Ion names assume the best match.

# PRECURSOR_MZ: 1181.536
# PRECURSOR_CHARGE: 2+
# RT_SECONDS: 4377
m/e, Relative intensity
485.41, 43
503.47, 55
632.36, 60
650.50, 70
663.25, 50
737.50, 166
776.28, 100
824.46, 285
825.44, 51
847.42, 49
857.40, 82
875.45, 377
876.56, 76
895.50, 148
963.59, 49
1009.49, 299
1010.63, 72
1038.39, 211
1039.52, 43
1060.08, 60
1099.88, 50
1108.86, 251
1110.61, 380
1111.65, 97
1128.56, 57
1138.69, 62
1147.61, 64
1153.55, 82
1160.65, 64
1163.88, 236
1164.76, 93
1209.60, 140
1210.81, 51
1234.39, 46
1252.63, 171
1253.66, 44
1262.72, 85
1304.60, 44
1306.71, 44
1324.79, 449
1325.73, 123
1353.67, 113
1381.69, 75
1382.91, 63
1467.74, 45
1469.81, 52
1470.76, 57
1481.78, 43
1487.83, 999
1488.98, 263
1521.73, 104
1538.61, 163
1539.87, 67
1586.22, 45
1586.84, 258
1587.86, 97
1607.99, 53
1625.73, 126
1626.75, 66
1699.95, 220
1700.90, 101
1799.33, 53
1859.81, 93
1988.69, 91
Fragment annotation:
485.41: y4-H2O
503.47: y4
632.36: y5-H2O
650.50: y5
663.25: b6
737.50: y6
776.28: b7
824.46: y7
825.44: y7 iso1
847.42: a8
857.40: b8-H2O
875.45: b8
876.56: b8 iso1
895.50: y8
1009.49: y9
1038.39: b9
1039.52: b9 iso1
1060.08: y18(2+)
1110.61: y10
1111.65: y10 iso1
1153.55: b10
1209.60: y11
1252.63: b11
1253.66: b11 iso1
1306.71: y12-H2O
1324.79: y12
1325.73: y12 iso1
1353.67: b12
1467.74: b13
1469.81: y13-H2O
1470.76: y13-NH3
1487.83: y13
1488.98: y13 iso1
1521.73: b14-NH3
1538.61: b14
1586.84: y14
1587.86: y14 iso1
1625.73: b15
1626.75: b15 iso1
1699.95: y15
1700.90: y15 iso1
1859.81: b17
Leading candidate: GADC(cam)C(cam)VLVYDVTNASSFENIK
Estimated probability: 99%
PTMs: carbamidomethylation on C4 and carbamidomethylation on C5
Elemental formula: C100H156N26O36S2
Bonds covered: 13 of 20
Protein: Ypt/Rab-type GTPase YPT7 (YPT7, P32939)
Protein positions: 81-101
Taxon: Saccharomyces cerevisiae
Order taken from the database: G1-D3, C4-V6, E18-K21

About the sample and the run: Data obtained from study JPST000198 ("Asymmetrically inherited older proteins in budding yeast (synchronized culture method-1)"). The sample was sourced from Saccharomyces cerevisiae. Conditions of this sample: material: daughter cells; treatment: alpha-factor synchronization; time: one cell cycle after G1 release; fraction: fraction 2. The digest was prepared with trypsin. Instrument used: LTQ Orbitrap. Fragment masses are of low resolution, good to about 0.5 m/z.